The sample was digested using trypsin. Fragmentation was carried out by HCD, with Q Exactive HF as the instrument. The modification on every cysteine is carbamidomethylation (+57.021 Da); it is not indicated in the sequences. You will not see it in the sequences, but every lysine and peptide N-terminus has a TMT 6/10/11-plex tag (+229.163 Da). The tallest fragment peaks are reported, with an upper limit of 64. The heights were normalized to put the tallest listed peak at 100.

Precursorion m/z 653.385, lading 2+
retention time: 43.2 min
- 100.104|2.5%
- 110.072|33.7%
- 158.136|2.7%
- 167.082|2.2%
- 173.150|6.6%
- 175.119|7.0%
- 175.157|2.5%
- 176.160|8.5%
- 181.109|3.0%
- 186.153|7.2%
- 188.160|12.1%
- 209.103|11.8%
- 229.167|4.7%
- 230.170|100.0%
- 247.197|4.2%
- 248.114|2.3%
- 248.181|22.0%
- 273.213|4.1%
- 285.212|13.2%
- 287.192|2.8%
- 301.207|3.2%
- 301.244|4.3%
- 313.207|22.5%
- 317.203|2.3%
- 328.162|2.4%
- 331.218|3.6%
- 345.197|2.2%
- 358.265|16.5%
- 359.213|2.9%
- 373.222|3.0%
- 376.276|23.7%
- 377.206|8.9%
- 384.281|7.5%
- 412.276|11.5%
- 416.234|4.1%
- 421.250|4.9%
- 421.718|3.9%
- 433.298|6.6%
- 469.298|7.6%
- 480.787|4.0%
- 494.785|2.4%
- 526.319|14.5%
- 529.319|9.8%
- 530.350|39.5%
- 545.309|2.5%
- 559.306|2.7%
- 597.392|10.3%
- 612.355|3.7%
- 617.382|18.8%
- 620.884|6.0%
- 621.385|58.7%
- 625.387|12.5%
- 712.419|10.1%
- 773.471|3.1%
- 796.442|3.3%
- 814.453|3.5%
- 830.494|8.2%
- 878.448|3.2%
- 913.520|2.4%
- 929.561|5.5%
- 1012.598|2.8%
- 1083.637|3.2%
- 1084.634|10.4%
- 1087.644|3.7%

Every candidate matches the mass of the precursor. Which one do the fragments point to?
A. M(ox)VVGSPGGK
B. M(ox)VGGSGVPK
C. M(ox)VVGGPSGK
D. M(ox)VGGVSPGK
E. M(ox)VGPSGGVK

D
Matched b and y ion counts: 5 for A, 5 for B, 6 for C, 8 for D and 5 for E.

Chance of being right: 99%
Marked peaks: 230.170 [tag ion], 621.385 [p-CH4SO^2], 530.350 [y3], 376.276 [y1], 617.382 [y4], 358.265 [y1-H2O], 526.319 [b4-CH4SO], 625.387 [b5-CH4SO], 412.276 [b2-CH4SO], 712.419 [b6-CH4SO], 377.206 [b1], 830.494 [y7], 469.298 [b3-CH4SO], 433.298 [y2], 929.561 [y8], 773.471 [y6]